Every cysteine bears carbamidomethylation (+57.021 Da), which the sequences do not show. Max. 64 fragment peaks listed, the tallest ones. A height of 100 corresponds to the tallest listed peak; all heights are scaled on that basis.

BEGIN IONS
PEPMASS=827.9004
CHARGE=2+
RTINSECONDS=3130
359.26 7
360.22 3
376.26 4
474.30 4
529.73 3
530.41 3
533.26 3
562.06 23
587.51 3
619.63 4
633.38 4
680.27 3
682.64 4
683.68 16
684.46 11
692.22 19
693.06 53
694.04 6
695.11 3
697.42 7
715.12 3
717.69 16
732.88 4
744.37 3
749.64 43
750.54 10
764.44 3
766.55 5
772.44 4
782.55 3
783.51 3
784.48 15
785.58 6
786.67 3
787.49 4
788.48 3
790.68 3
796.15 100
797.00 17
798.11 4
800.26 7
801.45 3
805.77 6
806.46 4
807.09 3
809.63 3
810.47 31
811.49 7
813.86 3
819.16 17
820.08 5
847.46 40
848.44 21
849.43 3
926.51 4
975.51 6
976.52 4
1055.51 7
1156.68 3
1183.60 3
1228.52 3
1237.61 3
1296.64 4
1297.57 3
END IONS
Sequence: [+42.0106]-DLFDM[+15.9949]KPFEDALR
Estimated confidence: high, 85%
Runners-up: another sequence or form (very low, 15%)
Modifications: acetylation on the N-terminus and oxidation on M5 | Chemical formula: C74H111N17O24S | Precursor error: +9.3 ppm | Matched intensity: 37% | Order not fixed by the main ion series: P7-E9, A11-R13
Peaks accounted for: 359.26 y3, 474.30 y4, 847.46 y7, 975.51 y8, 562.06 y9++, 1237.61 y10, 693.06 y11++, 749.64 y12++, 533.26 b4, 680.27 b5, 1296.64 b10, 819.16 parent-H2O++, 848.44 y7 iso1, 976.52 y8 iso1, 1297.57 b10 iso1

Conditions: Sample conditions: run type: standard; material: synthetic tryptic peptide pool. The measurements used Orbitrap Fusion ETD as the mass spectrometer and CID for fragmentation. Fragment tolerance: 0.5 m/z. Source: synthetic peptides.